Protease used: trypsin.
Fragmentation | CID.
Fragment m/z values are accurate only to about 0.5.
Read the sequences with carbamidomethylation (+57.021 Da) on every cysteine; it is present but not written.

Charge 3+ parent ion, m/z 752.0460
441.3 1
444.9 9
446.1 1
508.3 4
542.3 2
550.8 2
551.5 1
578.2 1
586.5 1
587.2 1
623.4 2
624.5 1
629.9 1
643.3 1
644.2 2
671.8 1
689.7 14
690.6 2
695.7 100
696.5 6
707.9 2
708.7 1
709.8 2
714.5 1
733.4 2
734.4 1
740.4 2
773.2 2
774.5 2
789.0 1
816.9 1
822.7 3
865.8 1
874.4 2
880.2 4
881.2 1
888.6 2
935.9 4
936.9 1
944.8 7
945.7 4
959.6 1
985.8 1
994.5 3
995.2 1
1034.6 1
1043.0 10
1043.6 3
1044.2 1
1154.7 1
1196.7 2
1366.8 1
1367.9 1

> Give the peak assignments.
508.3 is y(4) | 623.4 is y(5) +D | 444.9 is y(7)²⁺ +HK | 550.8 is y(9)²⁺ +PD | 822.7 is y(14)²⁺ | 880.2 is y(15)²⁺ +D | 944.8 is y(16)²⁺ +E | 994.5 is y(17)²⁺ +V | 1043.0 is y(18)²⁺ +P | 695.7 is y(18)³⁺ | 874.4 is b(16)²⁺ | 689.7 is y(18)-H2O³⁺ or y(18)-NH3³⁺

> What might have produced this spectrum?
GLPVEDVMKNAPDHKDGYIR
Conf.: very strong
Other candidates: none

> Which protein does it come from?
Glutamyl-tRNA(Gln) amidotransferase subunit C (gatC, O06492), residues 71 to 90.

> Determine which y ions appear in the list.
y4, y5, y7, y9, y14, y15, y16, y17 and y18.

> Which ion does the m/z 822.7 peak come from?
The ion y(14)²⁺ gives the peak at m/z 822.7; it corresponds to the last 14 residues (VMKNAPDHKDGYIR), charge 2+.

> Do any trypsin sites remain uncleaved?
2 altogether: after K9 and K15.